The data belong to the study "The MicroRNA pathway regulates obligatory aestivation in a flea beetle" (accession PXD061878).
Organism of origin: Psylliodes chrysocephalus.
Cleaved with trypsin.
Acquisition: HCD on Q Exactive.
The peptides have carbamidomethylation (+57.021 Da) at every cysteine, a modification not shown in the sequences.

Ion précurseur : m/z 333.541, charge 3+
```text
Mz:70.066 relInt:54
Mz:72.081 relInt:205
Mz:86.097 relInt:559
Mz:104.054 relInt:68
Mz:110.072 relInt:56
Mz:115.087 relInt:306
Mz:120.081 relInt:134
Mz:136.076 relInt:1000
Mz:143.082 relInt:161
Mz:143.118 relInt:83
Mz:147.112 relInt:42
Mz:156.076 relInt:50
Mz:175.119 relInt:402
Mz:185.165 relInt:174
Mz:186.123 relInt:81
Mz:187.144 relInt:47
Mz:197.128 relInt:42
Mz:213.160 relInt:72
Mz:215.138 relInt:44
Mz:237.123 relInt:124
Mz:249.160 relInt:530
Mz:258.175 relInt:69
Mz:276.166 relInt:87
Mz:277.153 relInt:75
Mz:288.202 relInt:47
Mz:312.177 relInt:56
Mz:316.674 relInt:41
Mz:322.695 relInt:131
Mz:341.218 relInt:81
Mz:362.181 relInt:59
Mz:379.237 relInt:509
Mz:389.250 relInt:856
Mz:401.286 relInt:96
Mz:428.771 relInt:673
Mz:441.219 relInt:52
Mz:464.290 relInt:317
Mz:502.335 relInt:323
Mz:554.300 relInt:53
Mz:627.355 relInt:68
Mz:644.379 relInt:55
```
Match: AAVIEALRR (99%)
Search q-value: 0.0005; Protein: Large ribosomal subunit protein uL16 (PSYICH_LOCUS15058, A0A9P0GMD6); Location: 146-154; Species: Psylliodes chrysocephalus
Annotation: 175.119 (y(1)) | 258.175 (y(4) 2+) | 644.379 (y(5)) | 322.695 (y(5) 2+) | 379.237 (y(6) 2+) | 428.771 (y(7) 2+) | 464.290 (y(8) 2+) | 143.082 (b(2)) | 627.355 (y(5)-NH3) | 115.087 (a(2)) | 185.165 (int VI-CO) | 213.160 (int VI) | 72.081 (imm V) | 86.097 (imm L/I)